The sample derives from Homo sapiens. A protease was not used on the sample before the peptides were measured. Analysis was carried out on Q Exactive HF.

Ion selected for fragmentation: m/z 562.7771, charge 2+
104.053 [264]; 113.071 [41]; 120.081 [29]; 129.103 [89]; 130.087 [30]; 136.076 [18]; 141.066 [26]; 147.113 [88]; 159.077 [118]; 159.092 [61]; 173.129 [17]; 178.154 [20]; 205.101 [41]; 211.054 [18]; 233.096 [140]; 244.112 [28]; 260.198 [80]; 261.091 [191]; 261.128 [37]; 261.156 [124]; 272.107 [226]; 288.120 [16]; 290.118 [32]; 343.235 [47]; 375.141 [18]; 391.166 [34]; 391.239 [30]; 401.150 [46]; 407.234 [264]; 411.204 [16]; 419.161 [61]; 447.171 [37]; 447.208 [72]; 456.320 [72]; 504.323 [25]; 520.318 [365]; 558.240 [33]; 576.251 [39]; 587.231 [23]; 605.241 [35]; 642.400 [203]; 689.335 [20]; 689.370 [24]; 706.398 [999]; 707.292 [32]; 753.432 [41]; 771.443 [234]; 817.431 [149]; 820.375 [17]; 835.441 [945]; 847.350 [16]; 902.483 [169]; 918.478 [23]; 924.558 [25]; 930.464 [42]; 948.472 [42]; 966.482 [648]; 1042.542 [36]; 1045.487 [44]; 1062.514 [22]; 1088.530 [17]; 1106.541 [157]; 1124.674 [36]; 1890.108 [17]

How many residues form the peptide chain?
It has 9 residues.

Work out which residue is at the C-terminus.
K = lysine.

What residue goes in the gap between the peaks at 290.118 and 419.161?
The difference is 129.043, which corresponds to glutamate (E), residue mass 129.043.

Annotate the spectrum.
147.113	y1 +K
260.198	y2 +I
407.234	y3 +M(+15.99)
520.318	y4 +I
706.398	y5 +W
835.441	y6 +E
966.482	y7 +M
159.077	b2 +GT
290.118	b3 +M
419.161	b4 +E
605.241	b5 +W
129.103	y1-H2O
130.087	y1-NH3
343.235	y3-CH4SO
456.320	y4-CH4SO
642.400	y5-CH4SO
689.370	y5-NH3
771.443	y6-CH4SO
817.431	y6-H2O
902.483	y7-CH4SO
948.472	y7-H2O
141.066	b2-H2O
272.107	b3-H2O
401.150	b4-H2O
587.231	b5-H2O
847.350	b7-H2O
391.166	a4
205.101	internal-TM-CO
233.096	internal-TM
261.091	internal-ME
261.128	internal-IM(+15.99)
447.171	internal-MEW
447.208	internal-WIM(+15.99)
576.251	internal-EWIM(+15.99)
104.053	imm(M)
159.092	imm(W)

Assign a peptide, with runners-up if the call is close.
GTMEWIM(+15.99)IK
Assignment confidence: 99%

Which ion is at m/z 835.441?
The ion y6 gives the peak at m/z 835.441; it corresponds to the last 6 residues (EWIMIK), charge 1+.

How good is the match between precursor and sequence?
The theoretical value, m/z 562.7776, yields a relative error of -0.8 ppm.